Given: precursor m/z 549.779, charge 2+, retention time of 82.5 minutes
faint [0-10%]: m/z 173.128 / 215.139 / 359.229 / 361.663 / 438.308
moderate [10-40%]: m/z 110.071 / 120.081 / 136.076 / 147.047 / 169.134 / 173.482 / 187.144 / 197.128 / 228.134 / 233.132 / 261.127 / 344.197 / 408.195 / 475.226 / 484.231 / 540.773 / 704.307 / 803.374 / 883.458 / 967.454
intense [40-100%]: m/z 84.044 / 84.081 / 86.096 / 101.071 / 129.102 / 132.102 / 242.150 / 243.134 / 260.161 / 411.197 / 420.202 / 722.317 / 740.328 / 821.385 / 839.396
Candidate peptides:
1) M(ox)LFSSGTVQL - 99%
PTMs: oxidation on M1
Molecular formula: C48H79N11O16S
Backbone bonds with an ion: 5 of 9
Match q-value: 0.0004
Protein: PHD finger protein 6 (PHF6, Q8IWS0)
Residues whose order the peaks leave open: M1-L2, S4-T7
Identified fragments: imm(Q-NH3) at 84.04, imm(L/I) at 86.10, imm(Q) at 101.07, imm(F) at 120.08, y1 at 132.10, b2-CH4SO at 197.13, int VQ at 228.13, a2 at 233.13, y2-H2O at 242.15, y2-NH3 at 243.13, y2 at 260.16, b2 at 261.13, b3-CH4SO at 344.20, y3 at 359.23, b3 at 408.20, precursor-H2O++ at 540.77, b7-H2O at 722.32, b7 at 740.33, b8-H2O at 821.39, b8 at 839.40, b9 at 967.45

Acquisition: The material is from Homo sapiens. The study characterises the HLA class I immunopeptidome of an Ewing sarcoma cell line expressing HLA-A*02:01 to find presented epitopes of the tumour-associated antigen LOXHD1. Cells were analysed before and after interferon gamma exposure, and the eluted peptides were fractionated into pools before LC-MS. The samples were not digested with a protease. Mass spectrometer Orbitrap Fusion, fragmentation HCD.